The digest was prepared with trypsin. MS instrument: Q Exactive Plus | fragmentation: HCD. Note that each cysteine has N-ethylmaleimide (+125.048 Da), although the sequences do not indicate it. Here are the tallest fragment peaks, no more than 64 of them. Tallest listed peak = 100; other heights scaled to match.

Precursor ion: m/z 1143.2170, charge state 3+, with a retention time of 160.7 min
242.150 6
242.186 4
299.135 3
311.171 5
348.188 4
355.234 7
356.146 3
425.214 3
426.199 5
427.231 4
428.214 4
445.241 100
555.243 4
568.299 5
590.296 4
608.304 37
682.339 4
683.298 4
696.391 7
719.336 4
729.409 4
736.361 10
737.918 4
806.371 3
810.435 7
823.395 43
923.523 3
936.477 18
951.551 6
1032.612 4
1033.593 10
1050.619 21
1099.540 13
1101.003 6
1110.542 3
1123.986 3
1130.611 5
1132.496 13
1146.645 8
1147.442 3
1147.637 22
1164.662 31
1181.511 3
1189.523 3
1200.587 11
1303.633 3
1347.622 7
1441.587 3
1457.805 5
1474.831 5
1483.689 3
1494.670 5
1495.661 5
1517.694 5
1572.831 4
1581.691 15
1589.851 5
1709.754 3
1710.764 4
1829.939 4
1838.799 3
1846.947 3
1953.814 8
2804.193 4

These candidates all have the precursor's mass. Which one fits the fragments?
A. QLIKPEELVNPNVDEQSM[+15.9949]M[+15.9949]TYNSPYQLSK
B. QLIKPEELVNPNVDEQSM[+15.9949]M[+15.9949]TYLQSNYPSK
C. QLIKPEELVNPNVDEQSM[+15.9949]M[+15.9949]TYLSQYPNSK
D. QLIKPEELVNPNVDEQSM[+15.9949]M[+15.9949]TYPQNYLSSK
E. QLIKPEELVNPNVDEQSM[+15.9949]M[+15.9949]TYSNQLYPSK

Candidate C. Matches among the b and y ions: 21 for A, 22 for B, 25 for C, 20 for D and 20 for E.

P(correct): 99%
Fragment matches:
* 242.15 = b2
* 242.19 = internal IK
* 299.14 = internal PNS
* 311.17 = internal VNP
* 348.19 = y3
* 355.23 = b3
* 356.15 = internal PEE
* 425.21 = internal VNPN
* 426.20 = internal PNVD
* 427.23 = y4-18
* 428.21 = y4-17
* 445.24 = y4
* 555.24 = internal PNVDE
* 568.30 = internal PEELV
* 590.30 = y5-18
* 608.30 = y5
* 682.34 = internal PEELVN
* 683.30 = internal PNVDEQ
* 719.34 = y6-17
* 729.41 = b13-17(2+)
* 736.36 = y6
* 737.92 = b13(2+)
* 806.37 = y7-17
* 823.40 = y7
* 936.48 = y8
* 951.55 = b8
* 1032.61 = b9-18
* 1033.59 = b9-17
* 1050.62 = b9
* 1099.54 = y9
* 1123.99 = y19-17(2+)
* 1132.50 = y19(2+)
* 1146.65 = b10-18
* 1147.64 = b10-17
* 1164.66 = b10
* 1189.52 = y20(2+)
* 1200.59 = y10
* 1347.62 = y11
* 1457.81 = b13-17
* 1474.83 = b13
* 1483.69 = b25-17(2+)
* 1494.67 = y12
* 1495.66 = y12 isotope
* 1517.69 = y13-64
* 1572.83 = b14-17
* 1581.69 = y13
* 1589.85 = b14
* 1709.75 = y14
* 1710.76 = y14 isotope
* 1829.94 = b16-17
* 1838.80 = y15
* 1846.95 = b16
* 1953.81 = y16